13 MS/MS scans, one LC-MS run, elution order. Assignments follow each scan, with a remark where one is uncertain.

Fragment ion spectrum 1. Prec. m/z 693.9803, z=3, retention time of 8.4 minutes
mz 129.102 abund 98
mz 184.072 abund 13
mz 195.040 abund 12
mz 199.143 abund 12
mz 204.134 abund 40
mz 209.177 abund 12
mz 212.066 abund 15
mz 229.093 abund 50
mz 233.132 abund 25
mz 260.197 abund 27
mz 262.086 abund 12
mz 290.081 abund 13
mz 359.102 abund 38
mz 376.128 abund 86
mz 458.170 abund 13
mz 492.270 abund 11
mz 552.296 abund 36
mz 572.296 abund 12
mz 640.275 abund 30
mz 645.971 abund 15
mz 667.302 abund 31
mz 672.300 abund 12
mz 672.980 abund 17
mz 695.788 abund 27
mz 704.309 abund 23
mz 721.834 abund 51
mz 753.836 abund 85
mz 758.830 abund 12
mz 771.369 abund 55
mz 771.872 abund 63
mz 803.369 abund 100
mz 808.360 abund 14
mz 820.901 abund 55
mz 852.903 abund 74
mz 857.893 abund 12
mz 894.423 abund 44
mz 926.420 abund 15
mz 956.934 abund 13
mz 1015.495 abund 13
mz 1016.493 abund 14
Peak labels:
mz,ion
204.134,y2
640.275,y11++
704.309,y12++
753.836,y13++
803.369,y14++
852.903,y15++
926.420,y16++
229.093,b2
376.128,b3
129.102,y1-H2O
695.788,y12-NH3++
894.423,y16-CH4SO++
212.066,b2-NH3
359.102,b3-NH3
458.170,b4-NH3
199.143,int VV
262.086,int NM[+15.9949]
Proposed sequence: NNM[+15.9949]VVVQGDKHQMM[+31.9898]SEGK
Assignment confidence: 20%
Other contenders: NNM[+15.9949]VVVQGDKHQM[+31.9898]MSEGK - 20%
Too few site-determining ions to place the modification firmly.

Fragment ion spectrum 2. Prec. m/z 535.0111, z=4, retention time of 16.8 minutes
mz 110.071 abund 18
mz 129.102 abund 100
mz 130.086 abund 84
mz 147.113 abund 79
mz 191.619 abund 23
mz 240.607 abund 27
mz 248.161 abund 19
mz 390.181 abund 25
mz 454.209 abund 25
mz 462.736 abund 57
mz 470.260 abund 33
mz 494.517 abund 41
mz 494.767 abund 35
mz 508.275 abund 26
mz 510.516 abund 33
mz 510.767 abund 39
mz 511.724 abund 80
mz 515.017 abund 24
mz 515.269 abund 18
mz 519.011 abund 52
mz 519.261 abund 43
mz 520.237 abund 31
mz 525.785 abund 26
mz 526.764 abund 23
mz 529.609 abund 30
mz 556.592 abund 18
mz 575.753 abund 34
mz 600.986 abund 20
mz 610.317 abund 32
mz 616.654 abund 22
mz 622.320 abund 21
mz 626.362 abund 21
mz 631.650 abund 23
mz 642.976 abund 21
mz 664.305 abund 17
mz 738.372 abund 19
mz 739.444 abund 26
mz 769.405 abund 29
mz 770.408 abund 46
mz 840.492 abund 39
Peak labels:
mz,ion
147.113,y1
470.260,y4
626.362,y5
739.444,y6
840.492,y7
240.607,b3++
390.181,b6++
454.209,b7++
511.724,b8++
575.753,b9++
556.592,b13+++
664.305,b16+++
129.102,y1-H2O
130.086,y1-NH3
191.619,b3-H3PO4++
248.161,b4-H3PO4++
462.736,b8-H3PO4++
526.764,b9-H3PO4++
510.516,precursor-H3PO4++++
519.011,precursor-CH4SO++++
510.767,precursor-H3PO4++++ isotope
519.261,precursor-CH4SO++++ isotope
Proposed sequence: RRS[+79.9663]LGEQDQM[+15.9949]TLRPPEK
Assignment confidence: 99%
Species: Homo sapiens

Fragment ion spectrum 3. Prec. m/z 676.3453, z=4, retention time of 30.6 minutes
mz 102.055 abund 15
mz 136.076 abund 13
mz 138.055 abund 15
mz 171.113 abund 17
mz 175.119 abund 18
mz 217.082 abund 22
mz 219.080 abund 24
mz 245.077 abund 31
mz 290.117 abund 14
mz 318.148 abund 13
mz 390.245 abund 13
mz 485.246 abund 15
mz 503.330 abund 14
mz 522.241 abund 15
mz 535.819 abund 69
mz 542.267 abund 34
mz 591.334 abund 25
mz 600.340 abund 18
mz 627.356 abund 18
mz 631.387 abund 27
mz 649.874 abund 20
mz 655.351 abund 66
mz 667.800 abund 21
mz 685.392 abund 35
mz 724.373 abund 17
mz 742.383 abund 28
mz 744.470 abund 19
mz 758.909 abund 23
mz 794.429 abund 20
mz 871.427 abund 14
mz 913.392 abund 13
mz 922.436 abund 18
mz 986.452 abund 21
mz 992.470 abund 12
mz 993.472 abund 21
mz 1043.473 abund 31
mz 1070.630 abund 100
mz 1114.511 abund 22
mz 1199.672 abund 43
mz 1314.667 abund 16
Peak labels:
mz,ion
175.119,y1
390.245,y3
503.330,y4
631.387,y5
744.470,y6
1070.630,y9
535.819,y9++
1199.672,y10
600.340,y10++
649.874,y11++
685.392,y12++
758.909,y13++
794.429,y14++
485.246,b4
542.267,b5
655.351,b6
742.383,b7
871.427,b8
986.452,b9
1043.473,b10
522.241,b10++
1114.511,b11
591.334,y10-H2O++
724.373,b7-H2O
627.356,a6
171.113,int GL
217.082,int SE
219.080,int AM[+15.9949]
245.077,int ED
290.117,int AAM[+15.9949]
318.148,int M[+15.9949]AV
102.055,immonium E
Proposed sequence: RQAEGLSEDGAAM[+15.9949]AVEPTQIQLSKR with an M+1 precursor
Assignment confidence: 99%
Species: Homo sapiens

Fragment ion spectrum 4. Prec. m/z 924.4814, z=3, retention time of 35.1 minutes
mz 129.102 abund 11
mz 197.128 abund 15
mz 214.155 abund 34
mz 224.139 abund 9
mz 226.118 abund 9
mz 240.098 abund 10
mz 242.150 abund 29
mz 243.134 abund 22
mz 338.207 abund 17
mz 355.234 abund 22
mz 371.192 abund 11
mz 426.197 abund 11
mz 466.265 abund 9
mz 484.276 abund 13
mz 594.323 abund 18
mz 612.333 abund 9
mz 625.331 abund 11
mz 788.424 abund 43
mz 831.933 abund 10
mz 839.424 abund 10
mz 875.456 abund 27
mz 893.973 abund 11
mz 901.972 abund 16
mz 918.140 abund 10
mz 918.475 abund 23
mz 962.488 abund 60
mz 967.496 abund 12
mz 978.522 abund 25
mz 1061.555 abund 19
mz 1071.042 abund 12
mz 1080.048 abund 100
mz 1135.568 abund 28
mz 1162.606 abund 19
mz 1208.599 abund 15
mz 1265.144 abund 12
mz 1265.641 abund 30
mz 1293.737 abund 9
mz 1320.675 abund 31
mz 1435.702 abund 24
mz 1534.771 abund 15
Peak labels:
mz,ion
788.424,y7
875.456,y8
962.488,y9
1061.555,y10
1162.606,y11
1320.675,y13
1435.702,y14
1534.771,y15
831.933,y16++
967.496,y19++
1080.048,y21++
1208.599,y23++
1265.144,y24++
242.150,b2
355.234,b3
484.276,b4
612.333,b5
1071.042,y21-H2O++
1135.568,y22-NH3++
224.139,b2-H2O
338.207,b3-NH3
466.265,b4-H2O
594.323,b5-H2O
214.155,a2
918.140,precursor-H2O+++
918.475,precursor-NH3+++
226.118,int QP
243.134,int LE
371.192,int LEQ
426.197,int PQAE
625.331,int PQAEAK
1265.641,y24++ isotope
Proposed sequence: QLLEQPQAEAKVN[+0.9840]GTTVSSPSTSLQR with an M+1 precursor
Assignment confidence: 90%
Species: Homo sapiens

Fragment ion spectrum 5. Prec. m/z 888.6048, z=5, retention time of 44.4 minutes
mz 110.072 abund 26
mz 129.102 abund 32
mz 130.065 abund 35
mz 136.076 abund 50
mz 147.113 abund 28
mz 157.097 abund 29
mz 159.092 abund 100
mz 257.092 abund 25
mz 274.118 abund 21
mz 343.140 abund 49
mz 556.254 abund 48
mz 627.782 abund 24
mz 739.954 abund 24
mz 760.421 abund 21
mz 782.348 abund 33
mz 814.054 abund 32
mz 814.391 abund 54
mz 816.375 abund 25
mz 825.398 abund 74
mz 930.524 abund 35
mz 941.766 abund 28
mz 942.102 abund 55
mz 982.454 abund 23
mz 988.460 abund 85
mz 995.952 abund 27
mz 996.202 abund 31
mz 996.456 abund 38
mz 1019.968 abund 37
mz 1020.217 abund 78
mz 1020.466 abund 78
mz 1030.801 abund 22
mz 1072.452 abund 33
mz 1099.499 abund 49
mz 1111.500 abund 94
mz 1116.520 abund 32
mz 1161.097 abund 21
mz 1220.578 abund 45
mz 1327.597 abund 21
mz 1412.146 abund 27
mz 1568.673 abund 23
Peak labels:
mz,ion
147.113,y1
825.398,y7
988.460,y8
1116.520,y9
1568.673,y13
1412.146,y25++
941.766,y25+++
274.118,b2
129.102,y1-H2O
1099.499,y9-NH3
343.140,b3-H2O
110.072,immonium H
136.076,immonium Y
159.092,immonium W
942.102,y25+++ isotope
Proposed sequence: WSSPPQC[+57.0215]EGLPC[+57.0215]KSPPEISHGVVAHMSDSYQYGEEVTYK with an M+2 precursor
Assignment confidence: 60%

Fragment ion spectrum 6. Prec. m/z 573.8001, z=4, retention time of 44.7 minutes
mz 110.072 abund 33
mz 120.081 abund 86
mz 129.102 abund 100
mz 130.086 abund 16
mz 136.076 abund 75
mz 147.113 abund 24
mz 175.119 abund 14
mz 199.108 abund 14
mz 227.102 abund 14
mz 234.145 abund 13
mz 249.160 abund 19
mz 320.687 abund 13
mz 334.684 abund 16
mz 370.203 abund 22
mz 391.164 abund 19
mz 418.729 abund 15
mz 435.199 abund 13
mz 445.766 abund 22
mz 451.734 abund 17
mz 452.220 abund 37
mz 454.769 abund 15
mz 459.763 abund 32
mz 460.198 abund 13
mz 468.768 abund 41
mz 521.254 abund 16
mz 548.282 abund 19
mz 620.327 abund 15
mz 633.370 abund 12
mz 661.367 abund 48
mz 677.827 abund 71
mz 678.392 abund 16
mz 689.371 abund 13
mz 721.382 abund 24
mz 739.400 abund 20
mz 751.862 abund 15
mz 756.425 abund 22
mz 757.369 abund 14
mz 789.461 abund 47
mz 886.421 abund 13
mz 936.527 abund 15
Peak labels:
mz,ion
147.113,y1
234.145,y2
521.254,y5
620.327,y6
886.421,y8
677.827,y12++
452.220,y12+++
435.199,b3
548.282,b4
661.367,b5
789.461,b6
936.527,b7
468.768,b7++
129.102,y1-H2O
130.086,y1-NH3
459.763,b7-H2O++
633.370,a5
199.108,int PE-CO
227.102,int PE
110.072,immonium H
120.081,immonium F
136.076,immonium Y
Proposed sequence: YRDILKFPEELEHVESASK with an M+2 precursor
Assignment confidence: 99%
Species: Homo sapiens

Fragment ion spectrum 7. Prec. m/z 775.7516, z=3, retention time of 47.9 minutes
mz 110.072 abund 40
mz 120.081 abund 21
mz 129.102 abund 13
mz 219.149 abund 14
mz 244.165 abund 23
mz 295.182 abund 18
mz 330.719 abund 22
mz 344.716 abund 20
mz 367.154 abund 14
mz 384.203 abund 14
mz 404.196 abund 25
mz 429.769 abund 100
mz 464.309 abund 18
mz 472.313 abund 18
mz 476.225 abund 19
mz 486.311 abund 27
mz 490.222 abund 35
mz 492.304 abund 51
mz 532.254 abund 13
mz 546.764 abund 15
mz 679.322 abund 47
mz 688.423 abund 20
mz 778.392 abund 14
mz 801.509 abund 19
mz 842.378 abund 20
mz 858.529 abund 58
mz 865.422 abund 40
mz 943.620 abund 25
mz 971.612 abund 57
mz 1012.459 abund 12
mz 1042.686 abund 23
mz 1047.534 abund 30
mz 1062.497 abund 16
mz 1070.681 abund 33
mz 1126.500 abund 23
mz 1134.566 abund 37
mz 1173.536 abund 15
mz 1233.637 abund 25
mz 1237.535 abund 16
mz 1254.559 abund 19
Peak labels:
mz,ion
244.165,y2
404.196,y3
532.254,y4
679.322,y5
778.392,y6
865.422,y7
1012.459,y8
1126.500,y9
1254.559,y10
492.304,b4
295.182,b5++
688.423,b6
344.716,b6++
801.509,b7
858.529,b8
429.769,b8++
971.612,b9
486.311,b9++
1070.681,b10
129.102,y1-H2O
1062.497,y9-CH4SO
1237.535,y10-NH3
120.081,b2-NH3++
464.309,a4
943.620,a9
1042.686,a10
110.072,immonium H
Proposed sequence: RVHVPVLGLVQNM[+15.9949]SVFQC[+57.0215]PK with an M+1 precursor
Assignment confidence: 99%
Species: Homo sapiens

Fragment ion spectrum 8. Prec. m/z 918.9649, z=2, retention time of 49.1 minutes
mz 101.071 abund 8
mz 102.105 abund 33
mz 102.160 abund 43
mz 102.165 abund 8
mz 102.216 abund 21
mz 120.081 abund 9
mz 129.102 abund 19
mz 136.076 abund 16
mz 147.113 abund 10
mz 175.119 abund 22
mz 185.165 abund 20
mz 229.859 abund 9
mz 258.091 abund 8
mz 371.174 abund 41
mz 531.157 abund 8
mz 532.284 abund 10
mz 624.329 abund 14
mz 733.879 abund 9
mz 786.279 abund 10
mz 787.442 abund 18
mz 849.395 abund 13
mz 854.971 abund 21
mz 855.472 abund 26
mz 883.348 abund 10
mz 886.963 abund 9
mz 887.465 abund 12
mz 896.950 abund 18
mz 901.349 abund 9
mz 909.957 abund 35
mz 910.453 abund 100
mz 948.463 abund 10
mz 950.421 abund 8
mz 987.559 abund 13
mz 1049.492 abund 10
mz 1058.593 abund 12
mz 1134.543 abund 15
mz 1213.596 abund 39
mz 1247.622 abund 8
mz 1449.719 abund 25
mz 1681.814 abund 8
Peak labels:
mz,ion
175.119,y1
1213.596,y10
733.879,y12++
258.091,b2
371.174,b3
624.329,b5
1449.719,y12-NH3
909.957,precursor-H2O++
910.453,precursor-NH3++
120.081,immonium F
136.076,immonium Y
Proposed sequence: C[+57.0215]PLPRPW[+15.9949]ALTFSYGR
Assignment confidence: 35%

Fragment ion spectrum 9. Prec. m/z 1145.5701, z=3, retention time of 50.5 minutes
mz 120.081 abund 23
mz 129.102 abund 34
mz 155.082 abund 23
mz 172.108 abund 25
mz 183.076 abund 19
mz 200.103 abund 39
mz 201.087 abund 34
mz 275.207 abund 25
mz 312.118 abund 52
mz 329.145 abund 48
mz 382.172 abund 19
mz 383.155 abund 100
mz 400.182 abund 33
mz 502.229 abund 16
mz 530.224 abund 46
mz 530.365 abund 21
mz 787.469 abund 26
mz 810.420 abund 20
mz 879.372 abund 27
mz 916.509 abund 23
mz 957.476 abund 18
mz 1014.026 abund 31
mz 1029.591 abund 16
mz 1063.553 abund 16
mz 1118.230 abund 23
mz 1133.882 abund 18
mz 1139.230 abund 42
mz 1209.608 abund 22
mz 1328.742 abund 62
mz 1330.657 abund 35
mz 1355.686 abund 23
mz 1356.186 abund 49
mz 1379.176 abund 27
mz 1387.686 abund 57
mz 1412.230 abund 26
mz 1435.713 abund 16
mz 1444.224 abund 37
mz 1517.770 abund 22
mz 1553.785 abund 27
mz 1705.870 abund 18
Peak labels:
mz,ion
275.207,y2
530.365,y5
787.469,y8
916.509,y9
1029.591,y10
1328.742,y13
1705.870,y16
957.476,y18++
1014.026,y19++
1063.553,y20++
1209.608,y22++
1330.657,y24++
1387.686,y25++
1444.224,y26++
1517.770,y27++
200.103,b2
329.145,b3
400.182,b4
129.102,y1-H2O
1355.686,y25-CH4SO++
1379.176,y25-NH3++
1412.230,y26-CH4SO++
1435.713,y26-NH3++
183.076,b2-NH3
312.118,b3-NH3
382.172,b4-H2O
383.155,b4-NH3
530.224,b5-NH3
172.108,a2
1139.230,precursor-H2O+++
201.087,int AE
120.081,immonium F
1356.186,y25-CH4SO++ isotope
Proposed sequence: QAEAFLNNQEYVLAHTEM[+15.9949]PTTLEGAEAAIKK with an M+1 precursor
Assignment confidence: 99%
Species: Homo sapiens

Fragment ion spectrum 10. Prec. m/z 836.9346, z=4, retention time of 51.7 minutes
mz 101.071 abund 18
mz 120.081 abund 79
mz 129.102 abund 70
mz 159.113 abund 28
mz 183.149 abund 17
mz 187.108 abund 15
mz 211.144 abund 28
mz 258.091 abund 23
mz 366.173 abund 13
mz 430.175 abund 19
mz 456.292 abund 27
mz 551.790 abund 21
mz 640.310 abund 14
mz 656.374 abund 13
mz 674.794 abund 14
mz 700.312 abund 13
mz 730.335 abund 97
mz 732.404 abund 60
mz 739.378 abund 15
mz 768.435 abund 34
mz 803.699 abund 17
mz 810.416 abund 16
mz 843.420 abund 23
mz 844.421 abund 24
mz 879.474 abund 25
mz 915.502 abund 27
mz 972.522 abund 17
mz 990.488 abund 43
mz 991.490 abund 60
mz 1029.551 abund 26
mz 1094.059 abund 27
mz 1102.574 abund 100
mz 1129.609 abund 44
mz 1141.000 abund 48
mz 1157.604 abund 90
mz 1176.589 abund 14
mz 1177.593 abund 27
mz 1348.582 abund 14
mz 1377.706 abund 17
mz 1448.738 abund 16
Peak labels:
mz,ion
732.404,y6
1102.574,y9
551.790,y9++
1377.706,y11
1448.738,y12
879.474,y15++
1094.059,y19++
810.416,y22+++
187.108,b2
456.292,b4
768.435,b7
915.502,b8
972.522,b9
1029.551,b10
1157.604,b11
129.102,y1-H2O
1177.593,y21-H2O++
159.113,a2
1129.609,a11
183.149,int PL-CO
211.144,int PL
258.091,int PC[+57.0215]
430.175,int PC[+57.0215]TA
640.310,int PC[+57.0215]TAPL
656.374,int PLVAFQ
101.071,immonium Q
120.081,immonium F
Proposed sequence: SVLRPSQFGGQPC[+57.0215]TAPLVAFQPC[+57.0215]IPSKLC[+57.0215]K with an M+1 precursor
Assignment confidence: 90%
Species: Homo sapiens

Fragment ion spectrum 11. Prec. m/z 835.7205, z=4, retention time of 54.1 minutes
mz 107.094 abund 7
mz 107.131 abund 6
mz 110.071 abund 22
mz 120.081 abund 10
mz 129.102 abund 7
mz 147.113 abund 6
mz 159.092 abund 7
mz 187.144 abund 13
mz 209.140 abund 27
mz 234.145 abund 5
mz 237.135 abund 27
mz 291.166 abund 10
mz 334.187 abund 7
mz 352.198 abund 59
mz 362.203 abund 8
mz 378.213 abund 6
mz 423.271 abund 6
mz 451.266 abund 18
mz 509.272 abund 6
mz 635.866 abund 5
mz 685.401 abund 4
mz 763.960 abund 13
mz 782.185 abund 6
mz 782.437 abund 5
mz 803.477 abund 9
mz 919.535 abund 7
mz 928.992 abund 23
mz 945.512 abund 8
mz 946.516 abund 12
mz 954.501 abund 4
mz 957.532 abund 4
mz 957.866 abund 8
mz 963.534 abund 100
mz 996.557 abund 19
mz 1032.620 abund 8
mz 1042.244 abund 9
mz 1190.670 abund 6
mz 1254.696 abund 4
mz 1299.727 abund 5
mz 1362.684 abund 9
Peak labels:
mz,ion
147.113,y1
234.145,y2
291.166,y3
362.203,y4
509.272,y5
1362.684,y13
928.992,y18++
963.534,y28+++
996.557,y29+++
1042.244,y30+++
352.198,b3
451.266,b4
635.866,b12++
685.401,b13++
129.102,y1-H2O
334.187,b3-H2O
187.144,a2
423.271,a4
209.140,int HV-CO
237.135,int HV
110.071,immonium H
120.081,immonium F
159.092,immonium W
Proposed sequence: TIHVPAGRPVELVIPIAGRPPPAASWFFAGSK with an M+1 precursor
Assignment confidence: 90%
Species: Homo sapiens

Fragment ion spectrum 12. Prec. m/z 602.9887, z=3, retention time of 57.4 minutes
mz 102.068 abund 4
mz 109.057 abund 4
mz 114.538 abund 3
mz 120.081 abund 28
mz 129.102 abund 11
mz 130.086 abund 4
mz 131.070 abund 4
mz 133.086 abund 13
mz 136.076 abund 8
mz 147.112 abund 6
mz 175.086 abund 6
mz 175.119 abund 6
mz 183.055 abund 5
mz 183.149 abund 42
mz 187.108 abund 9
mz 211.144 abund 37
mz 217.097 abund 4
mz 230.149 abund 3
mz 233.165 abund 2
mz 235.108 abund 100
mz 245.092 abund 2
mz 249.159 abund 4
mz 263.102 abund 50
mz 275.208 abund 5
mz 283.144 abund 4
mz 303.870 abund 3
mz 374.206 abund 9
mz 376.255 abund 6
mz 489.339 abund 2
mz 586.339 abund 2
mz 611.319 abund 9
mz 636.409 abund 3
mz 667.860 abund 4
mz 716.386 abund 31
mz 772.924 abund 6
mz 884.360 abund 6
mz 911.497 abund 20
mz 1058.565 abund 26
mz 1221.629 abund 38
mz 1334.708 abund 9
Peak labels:
mz,ion
147.112,y1
275.208,y2
376.255,y3
489.339,y4
636.409,y5
911.497,y7
1058.565,y8
1221.629,y9
611.319,y9++
1334.708,y10
667.860,y10++
716.386,y11++
772.924,y12++
263.102,b2
129.102,y1-H2O
130.086,y1-NH3
245.092,b2-H2O
235.108,a2
183.149,int LP-CO
211.144,int LP
230.149,int TK
374.206,int PLY
120.081,immonium F
136.076,immonium Y
Proposed sequence: DFLPLYFGW[+31.9898]FLTKK
Assignment confidence: 90%
Species: Homo sapiens

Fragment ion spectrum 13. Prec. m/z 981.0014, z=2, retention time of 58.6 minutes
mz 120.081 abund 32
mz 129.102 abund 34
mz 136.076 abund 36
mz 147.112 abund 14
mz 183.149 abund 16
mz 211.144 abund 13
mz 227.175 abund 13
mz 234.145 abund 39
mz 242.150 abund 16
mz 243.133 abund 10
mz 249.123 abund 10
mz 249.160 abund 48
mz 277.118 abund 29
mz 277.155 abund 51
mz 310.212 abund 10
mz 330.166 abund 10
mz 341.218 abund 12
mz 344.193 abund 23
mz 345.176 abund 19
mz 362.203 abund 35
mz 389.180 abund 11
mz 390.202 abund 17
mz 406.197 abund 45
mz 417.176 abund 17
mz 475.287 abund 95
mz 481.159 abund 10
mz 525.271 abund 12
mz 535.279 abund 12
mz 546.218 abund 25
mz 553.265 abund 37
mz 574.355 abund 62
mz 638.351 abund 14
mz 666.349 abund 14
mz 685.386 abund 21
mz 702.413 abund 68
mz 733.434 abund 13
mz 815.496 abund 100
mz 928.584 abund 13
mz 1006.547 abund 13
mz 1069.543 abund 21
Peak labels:
mz,ion
147.112,y1
234.145,y2
362.203,y3
475.287,y4
574.355,y5
702.413,y6
815.496,y7
928.584,y8
277.155,b2
406.197,b3
553.265,b4
666.349,b5
129.102,y1-H2O
344.193,y3-H2O
345.176,y3-NH3
685.386,y6-NH3
249.160,a2
525.271,a4
638.351,a5
227.175,int II
242.150,int IQ
243.133,int LE
249.123,int EF-CO
277.118,int EF
330.166,int ISE
341.218,int IQV
390.202,int LEF
481.159,int ISEC[+47.9847]
120.081,immonium F
136.076,immonium Y
Proposed sequence: YLEFISEC[+47.9847]IIQVLQSK
Assignment confidence: 85%
Species: Homo sapiens

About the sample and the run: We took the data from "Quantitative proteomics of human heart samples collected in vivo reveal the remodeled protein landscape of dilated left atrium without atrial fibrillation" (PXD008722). The sample derives from Homo sapiens. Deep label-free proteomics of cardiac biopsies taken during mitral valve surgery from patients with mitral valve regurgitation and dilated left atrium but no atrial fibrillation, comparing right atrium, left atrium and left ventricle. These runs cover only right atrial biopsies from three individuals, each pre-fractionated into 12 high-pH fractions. Experimental condition: material: right atrium biopsy; clinical group: mitral valve regurgitation; fraction: 7. Protease used: trypsin. Setup: Q Exactive, HCD.